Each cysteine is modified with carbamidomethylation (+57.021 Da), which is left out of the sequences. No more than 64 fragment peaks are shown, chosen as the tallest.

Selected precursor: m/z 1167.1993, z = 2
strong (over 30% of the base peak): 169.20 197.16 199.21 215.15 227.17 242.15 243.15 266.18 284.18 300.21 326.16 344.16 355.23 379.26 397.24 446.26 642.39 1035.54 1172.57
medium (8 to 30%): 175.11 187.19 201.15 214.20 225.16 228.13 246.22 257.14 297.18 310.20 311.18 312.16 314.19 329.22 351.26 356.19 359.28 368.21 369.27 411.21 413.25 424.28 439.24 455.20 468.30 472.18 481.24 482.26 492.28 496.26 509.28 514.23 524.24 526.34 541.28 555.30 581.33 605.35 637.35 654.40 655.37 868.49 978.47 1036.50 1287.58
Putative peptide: LLQLSQGQAVKGNQLLPVSLVK (confidence 90%)
Calculated monoisotopic mass: 2332.3842 Da
Precursor error: -0.1 ppm
Neutral mass: 2332.384 Da
Peak assignments:
a2: 199.21
b2: 227.17
y2: 246.22
b3: 355.23
b3 M+1: 356.19
y3: 359.28
y4: 446.26
b4: 468.30
b5: 555.30
y6: 642.39
b8 or y8: 868.49

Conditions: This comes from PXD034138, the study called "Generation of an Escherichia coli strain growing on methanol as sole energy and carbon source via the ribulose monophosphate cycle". Organism(s): Escherichia coli. Sample details: material: cells. The protein sample was treated with trypsin for digestion. Instrument for these spectra: Orbitrap Fusion Lumos. Fragment tolerance: 0.5 m/z.